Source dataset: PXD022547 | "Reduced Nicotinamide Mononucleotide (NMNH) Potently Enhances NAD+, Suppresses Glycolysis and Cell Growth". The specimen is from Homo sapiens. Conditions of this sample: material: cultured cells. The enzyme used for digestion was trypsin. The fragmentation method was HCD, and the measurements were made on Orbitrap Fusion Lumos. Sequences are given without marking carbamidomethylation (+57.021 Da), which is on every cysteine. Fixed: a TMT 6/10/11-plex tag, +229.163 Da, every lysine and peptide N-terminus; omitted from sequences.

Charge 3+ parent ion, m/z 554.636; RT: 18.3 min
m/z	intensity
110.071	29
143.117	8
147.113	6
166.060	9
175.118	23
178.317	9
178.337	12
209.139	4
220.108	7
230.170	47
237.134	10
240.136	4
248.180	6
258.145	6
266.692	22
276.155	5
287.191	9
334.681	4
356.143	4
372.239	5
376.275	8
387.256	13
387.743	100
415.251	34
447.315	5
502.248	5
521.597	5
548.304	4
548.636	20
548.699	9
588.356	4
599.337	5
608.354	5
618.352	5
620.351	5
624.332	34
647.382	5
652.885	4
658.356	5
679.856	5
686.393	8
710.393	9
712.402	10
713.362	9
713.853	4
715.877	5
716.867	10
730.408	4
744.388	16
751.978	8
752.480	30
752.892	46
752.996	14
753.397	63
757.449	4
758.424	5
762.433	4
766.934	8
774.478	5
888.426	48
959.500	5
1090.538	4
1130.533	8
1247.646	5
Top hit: GQPSSSN(deam)AGNKR
Reliability: fairly confident
Intensity explained: 48%
Cleavages seen: 6 of 11
Protein: Rac GTPase-activating protein 1 (RACGAP1, Q9H0H5)
Residues: 131-142
Measured neutral mass: 1660.886 Da
Annotated peaks:
110.071	29	?
143.117	8	?
147.113	6	?
166.060	9	?
175.118	23	y1
178.317	9	?
178.337	12	?
209.139	4	?
220.108	7	?
230.170	47	whole tag
237.134	10	?
240.136	4	?
248.180	6	?
258.145	6	?
266.692	22	y2++
276.155	5	?
287.191	9	b1
334.681	4	?
356.143	4	?
372.239	5	?
376.275	8	?
387.256	13	a2
387.743	100	y5++
415.251	34	b2
447.315	5	?
502.248	5	?
521.597	5	?
548.304	4	?
548.636	20	prec-H2O+++
548.699	9	?
588.356	4	?
599.337	5	b4
608.354	5	?
618.352	5	?
620.351	5	?
624.332	34	y10++
647.382	5	?
652.885	4	?
658.356	5	?
679.856	5	y11-NH3++
686.393	8	?
710.393	9	?
712.402	10	?
713.362	9	?
713.853	4	?
715.877	5	?
716.867	10	?
730.408	4	?
744.388	16	b11++
751.978	8	?
752.480	30	?
752.892	46	?
752.996	14	?
753.397	63	?
757.449	4	y5-NH3
758.424	5	?
762.433	4	?
766.934	8	?
774.478	5	y5
888.426	48	b7
959.500	5	y7-NH3
1090.538	4	?
1130.533	8	b10
1247.646	5	y10